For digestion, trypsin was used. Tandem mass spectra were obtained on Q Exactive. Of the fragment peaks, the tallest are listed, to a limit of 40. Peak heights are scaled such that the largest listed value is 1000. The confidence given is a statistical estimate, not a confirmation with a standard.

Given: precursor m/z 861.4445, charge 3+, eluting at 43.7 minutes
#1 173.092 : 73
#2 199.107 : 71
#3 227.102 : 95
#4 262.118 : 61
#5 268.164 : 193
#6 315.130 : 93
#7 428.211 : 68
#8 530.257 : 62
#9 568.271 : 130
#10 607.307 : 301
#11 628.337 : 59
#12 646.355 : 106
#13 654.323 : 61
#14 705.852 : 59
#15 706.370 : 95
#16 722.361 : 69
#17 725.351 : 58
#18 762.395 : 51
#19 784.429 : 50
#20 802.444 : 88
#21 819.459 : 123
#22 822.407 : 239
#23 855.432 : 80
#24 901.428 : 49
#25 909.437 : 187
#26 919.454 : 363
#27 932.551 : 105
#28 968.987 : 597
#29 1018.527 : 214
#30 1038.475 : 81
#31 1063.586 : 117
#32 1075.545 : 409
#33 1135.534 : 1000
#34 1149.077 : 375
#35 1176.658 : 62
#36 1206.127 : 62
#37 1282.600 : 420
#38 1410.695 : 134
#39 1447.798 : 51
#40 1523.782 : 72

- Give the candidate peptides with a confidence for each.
  #1 ATLFNVVGEQLKFPESPATSYAGR (99%)

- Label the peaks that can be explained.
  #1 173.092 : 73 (b2)
#2 199.107 : 71 (PE-CO internal)
#3 227.102 : 95 (PE internal)
#4 262.118 : 61 (FN internal)
#5 268.164 : 193 (b3-H2O)
#6 315.130 : 93 (GEQ internal)
#7 428.211 : 68 (GEQL internal)
#8 530.257 : 62 (b5-NH3)
#9 568.271 : 130 (y11^2)
#10 607.307 : 301 (none)
#11 628.337 : 59 (b6-H2O)
#12 646.355 : 106 (b6)
#13 654.323 : 61 (y6)
#14 705.852 : 59 (y13^2)
#15 706.370 : 95 (none)
#16 722.361 : 69 (none)
#17 725.351 : 58 (y7)
#18 762.395 : 51 (y14^2)
#19 784.429 : 50 (b8-H2O)
#20 802.444 : 88 (b8)
#21 819.459 : 123 (none)
#22 822.407 : 239 (y8)
#23 855.432 : 80 (parent-H2O^3)
#24 901.428 : 49 (none)
#25 909.437 : 187 (y9)
#26 919.454 : 363 (y17^2)
#27 932.551 : 105 (none)
#28 968.987 : 597 (y18^2)
#29 1018.527 : 214 (y19^2)
#30 1038.475 : 81 (y10)
#31 1063.586 : 117 (none)
#32 1075.545 : 409 (y20^2)
#33 1135.534 : 1000 (y11)
#34 1149.077 : 375 (y21^2)
#35 1176.658 : 62 (none)
#36 1206.127 : 62 (none)
#37 1282.600 : 420 (y12)
#38 1410.695 : 134 (y13)
#39 1447.798 : 51 (b13)
#40 1523.782 : 72 (y14)

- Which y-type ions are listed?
  y6, y7, y8, y9, y10, y11, y12, y13, y14, y17, y18, y19, y20 and y21.

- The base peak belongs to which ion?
  m/z 1135.534 corresponds to y11, i.e. the last 11 residues (PESPATSYAGR), charge 1+.

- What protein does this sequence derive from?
  non-specific serine/threonine protein kinase (Q8RY37), residues 644 to 667; the same sequence is also encoded elsewhere (other genes: 2).

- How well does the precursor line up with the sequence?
  That is an error of -2.3 ppm, since the calculated m/z is 861.4465.